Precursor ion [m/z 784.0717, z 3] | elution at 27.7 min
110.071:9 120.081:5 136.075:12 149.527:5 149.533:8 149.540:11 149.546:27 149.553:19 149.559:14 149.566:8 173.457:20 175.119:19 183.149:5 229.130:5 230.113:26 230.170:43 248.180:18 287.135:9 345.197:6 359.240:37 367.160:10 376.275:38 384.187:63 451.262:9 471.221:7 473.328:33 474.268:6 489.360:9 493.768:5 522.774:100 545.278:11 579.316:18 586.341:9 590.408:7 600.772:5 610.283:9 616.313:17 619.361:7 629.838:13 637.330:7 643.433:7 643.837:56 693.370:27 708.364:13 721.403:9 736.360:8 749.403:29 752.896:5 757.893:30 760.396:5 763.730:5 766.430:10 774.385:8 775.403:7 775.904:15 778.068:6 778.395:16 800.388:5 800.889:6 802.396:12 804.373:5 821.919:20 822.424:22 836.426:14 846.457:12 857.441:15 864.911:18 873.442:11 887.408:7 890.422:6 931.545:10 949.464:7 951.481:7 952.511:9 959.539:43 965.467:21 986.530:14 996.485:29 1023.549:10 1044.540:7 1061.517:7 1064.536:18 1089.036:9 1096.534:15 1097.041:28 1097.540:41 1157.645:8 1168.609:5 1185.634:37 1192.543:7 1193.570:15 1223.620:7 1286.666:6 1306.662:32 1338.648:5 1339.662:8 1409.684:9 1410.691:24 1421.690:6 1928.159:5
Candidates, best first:
#1 K[+229.1629]QGGTLDDLEEQARELYR (unlikely, 20%)
#2 [+229.1629]-KQGGTLDDLEEQARELYR (unlikely, 15%)
Measured neutral mass: 2349.193 Da
Labelled peaks for the first candidate: [(136.075, "Imm-Y"), (175.119, "y1+"), (230.170, "intact tag"), (451.262, "y3+"), (522.774, "b8++"), (579.316, "b9++"), (643.837, "b10++"), (708.364, "b11++"), (778.068, "precursor-H2O+++"), (778.395, "precursor-NH3+++"), (1044.540, "b8+"), (1064.536, "y8+"), (1193.570, "y9+"), (1286.666, "b10+"), (1306.662, "y10+"), (1421.690, "y11+")]

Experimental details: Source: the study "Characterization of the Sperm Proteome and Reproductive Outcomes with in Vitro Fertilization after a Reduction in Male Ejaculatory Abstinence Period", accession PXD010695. The sample originates from Homo sapiens. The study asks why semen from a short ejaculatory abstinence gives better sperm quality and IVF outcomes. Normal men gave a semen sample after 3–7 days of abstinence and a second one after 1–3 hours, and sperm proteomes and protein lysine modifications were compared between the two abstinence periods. Enzyme: trypsin. Run on Orbitrap Fusion, fragmented with HCD.